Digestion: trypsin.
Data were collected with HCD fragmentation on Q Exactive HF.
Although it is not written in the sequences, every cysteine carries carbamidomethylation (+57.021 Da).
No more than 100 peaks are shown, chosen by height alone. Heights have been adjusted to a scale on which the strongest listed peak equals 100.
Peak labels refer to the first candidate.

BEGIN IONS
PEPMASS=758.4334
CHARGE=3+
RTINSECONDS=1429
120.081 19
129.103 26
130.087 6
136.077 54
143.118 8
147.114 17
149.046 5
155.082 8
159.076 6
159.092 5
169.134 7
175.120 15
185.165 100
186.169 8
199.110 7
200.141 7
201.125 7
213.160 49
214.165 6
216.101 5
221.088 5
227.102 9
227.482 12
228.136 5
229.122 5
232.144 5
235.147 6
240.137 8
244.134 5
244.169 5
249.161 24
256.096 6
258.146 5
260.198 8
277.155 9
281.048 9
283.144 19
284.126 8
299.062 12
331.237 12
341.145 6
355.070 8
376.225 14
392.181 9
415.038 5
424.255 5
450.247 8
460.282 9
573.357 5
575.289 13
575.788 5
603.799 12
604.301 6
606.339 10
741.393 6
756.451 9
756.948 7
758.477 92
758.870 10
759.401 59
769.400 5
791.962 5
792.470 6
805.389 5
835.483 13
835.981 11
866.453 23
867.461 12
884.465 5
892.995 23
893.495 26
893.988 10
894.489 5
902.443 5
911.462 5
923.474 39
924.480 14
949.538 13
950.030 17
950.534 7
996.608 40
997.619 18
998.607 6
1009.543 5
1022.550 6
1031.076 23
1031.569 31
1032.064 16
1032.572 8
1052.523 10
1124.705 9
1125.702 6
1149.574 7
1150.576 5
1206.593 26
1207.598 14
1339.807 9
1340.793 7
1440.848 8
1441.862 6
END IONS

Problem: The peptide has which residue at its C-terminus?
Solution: Lysine, written K.

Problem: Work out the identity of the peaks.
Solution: 147.114 = y1 +K; 260.198 = y2 +I; 331.237 = y3 +A; 460.282 = y4 +E; 573.357 = y5 +I; 996.608 = y9; 1124.705 = y10 +K; 1339.807 = y12 +SQ; 1440.848 = y13 +T; 756.451 = y14^2 +A; 791.962 = y15^2 +A; 835.483 = y16^2 +S; 892.995 = y17^2 +D; 949.538 = y18^2 +L; 1031.076 = y19^2 +Y; 213.160 = b2 +LV; 376.225 = b3 +Y; 1149.574 = b11; 129.103 = y1-18; 130.087 = y1-17; 884.465 = y17-17^2; 1022.550 = y19-17^2; 185.165 = a2; 159.076 = internal SA; 200.141 = internal VQ-28; 216.101 = internal SQ; 228.136 = internal VQ; 249.161 = internal YL-28; 277.155 = internal YL; 392.181 = internal YLD; 424.255 = internal PVQV; 136.077 = imm. Y; 186.169 = a2 M+1; 214.165 = b2 M+1; 756.948 = y14^2 M+1; 792.470 = y15^2 M+1; 835.981 = y16^2 M+1; 893.495 = y17^2 M+1; 997.619 = y9 M+1; 1031.569 = y19^2 M+1; 1032.064 = y19^2 M+2; 1032.572 = y19^2 M+3; 1125.702 = y10 M+1; 1150.576 = b11 M+1; 1441.862 = y13 M+1

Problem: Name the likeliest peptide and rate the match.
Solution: LVYLDSAATSQKPVQVIEAIK (very strong)
Likely co-fragmented peptide: FYGPEGPYGVFAGR (2+), giving 175.120 = y1; 232.144 = y2; 450.247 = y4; 606.339 = y6; 769.400 = y7; 866.453 = y8; 923.474 = y9; 1052.523 = y10; 1206.593 = y12